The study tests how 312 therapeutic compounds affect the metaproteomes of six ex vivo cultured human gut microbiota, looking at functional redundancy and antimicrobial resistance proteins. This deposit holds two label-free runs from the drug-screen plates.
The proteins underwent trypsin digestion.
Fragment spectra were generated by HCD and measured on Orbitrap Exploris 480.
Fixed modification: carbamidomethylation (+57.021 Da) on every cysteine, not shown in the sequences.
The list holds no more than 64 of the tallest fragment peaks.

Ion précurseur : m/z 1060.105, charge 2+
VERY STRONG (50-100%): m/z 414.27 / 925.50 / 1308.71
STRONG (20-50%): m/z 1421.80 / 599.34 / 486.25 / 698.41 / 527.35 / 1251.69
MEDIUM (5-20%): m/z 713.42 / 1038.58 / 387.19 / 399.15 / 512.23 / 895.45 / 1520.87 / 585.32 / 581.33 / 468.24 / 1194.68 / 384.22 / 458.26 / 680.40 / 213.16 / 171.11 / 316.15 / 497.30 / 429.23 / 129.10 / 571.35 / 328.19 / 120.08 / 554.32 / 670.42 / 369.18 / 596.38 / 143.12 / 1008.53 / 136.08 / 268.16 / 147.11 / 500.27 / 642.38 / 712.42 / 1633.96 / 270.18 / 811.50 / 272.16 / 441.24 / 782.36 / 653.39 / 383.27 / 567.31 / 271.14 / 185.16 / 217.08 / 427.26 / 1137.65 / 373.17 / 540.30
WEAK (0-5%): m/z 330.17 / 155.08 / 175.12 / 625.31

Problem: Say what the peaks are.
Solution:
y1 +K: 147.11
y4 +PGL: 414.27
y5 +I: 527.35
y6 +D: 642.38
y7 +A: 713.42
y9 +PD: 925.50
y10 +I: 1038.58
y11 +V: 1137.65
y12 +G: 1194.68
y13 +G: 1251.69
y14 +G: 1308.71
y15 +I: 1421.80
y16 +V: 1520.87
y17 +L: 1633.96
b2 +GL: 171.11
b3 +T: 272.16
b4 +D: 387.19
b5 +V: 486.25
b6 +L: 599.34
b7 +V: 698.41
b8 +I: 811.50
y1-H2O: 129.10
b4-H2O: 369.18
b5-H2O: 468.24
b6-H2O: 581.33
b7-H2O: 680.40
a2: 143.12
a5: 458.26
a6: 571.35
a7: 670.42
int. PG: 155.08
int. VL-CO: 185.16
int. VL: 213.16
int. TD: 217.08
int. IPG: 268.16
int. VIG: 270.18
int. GGGV: 271.14
int. TDV: 316.15
int. DVL: 328.19
int. LTD: 330.17
int. PDAD: 399.15
int. DVLV: 427.26
int. LTDV: 429.23
int. PDADI: 512.23

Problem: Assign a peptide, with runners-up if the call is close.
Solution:
1. GLTDVLVIGGGVIPDADIPGLK 99%

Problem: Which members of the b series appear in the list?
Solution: b2, b3, b4, b5, b6, b7 and b8.

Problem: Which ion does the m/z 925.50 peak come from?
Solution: m/z 925.50 is assigned as y9, that is, the last 9 residues (PDADIPGLK), charge 1+.

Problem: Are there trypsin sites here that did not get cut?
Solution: Zero missed sites.